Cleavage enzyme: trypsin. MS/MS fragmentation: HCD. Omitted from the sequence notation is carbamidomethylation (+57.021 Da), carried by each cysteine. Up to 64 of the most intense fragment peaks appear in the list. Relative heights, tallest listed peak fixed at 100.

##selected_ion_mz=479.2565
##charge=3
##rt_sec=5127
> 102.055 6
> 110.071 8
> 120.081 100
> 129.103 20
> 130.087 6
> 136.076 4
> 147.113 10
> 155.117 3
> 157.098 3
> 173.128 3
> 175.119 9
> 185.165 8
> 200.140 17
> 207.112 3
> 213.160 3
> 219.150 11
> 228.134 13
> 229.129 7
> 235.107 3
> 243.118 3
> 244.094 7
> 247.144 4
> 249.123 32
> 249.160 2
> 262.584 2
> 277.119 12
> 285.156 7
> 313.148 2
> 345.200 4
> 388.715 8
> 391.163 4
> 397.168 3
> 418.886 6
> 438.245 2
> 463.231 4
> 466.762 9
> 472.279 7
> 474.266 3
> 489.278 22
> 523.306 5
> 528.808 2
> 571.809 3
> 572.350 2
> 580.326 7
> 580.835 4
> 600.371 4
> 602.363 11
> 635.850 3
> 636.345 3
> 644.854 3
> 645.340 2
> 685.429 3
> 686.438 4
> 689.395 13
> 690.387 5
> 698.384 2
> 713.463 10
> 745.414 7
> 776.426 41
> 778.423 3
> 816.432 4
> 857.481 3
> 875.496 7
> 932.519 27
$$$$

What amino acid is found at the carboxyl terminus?
K = lysine.

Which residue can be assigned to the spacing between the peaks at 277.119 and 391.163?
Measured gap 114.044 versus residue mass 114.043: a match to asparagine (N).

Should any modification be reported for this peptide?
No, there is none to report.

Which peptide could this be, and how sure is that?
FENLGVSSLGERK - 0.99

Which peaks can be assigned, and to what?
Imm-E at 102.055 | Imm-F at 120.081 | y1-H2O+ at 129.103 | y1-NH3+ at 130.087 | y1+ at 147.113 | int GV at 157.098 | int NL-CO at 200.140 | int NL at 228.134 | int EN at 244.094 | a2+ at 249.123 | b2+ at 277.119 | int NLG at 285.156 | y6++ at 345.200 | y7++ at 388.715 | b3+ at 391.163 | y9++ at 466.762 | y4+ at 489.278 | y10++ at 523.306 | y11-NH3++ at 571.809 | y11++ at 580.326 | y5+ at 602.363 | y12-H2O++ at 635.850 | y12++ at 644.854 | y6+ at 689.395 | y7+ at 776.426 | y8-H2O+ at 857.481 | y8+ at 875.496 | y9+ at 932.519

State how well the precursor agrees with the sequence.
Error in ppm: +0.7 (calculated m/z 479.2562).

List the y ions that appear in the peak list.
y1, y4, y5, y6, y7, y8, y9, y10, y11 and y12.

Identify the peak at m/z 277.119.
m/z 277.119 represents b2+, namely the first 2 residues (FE), charge 1+.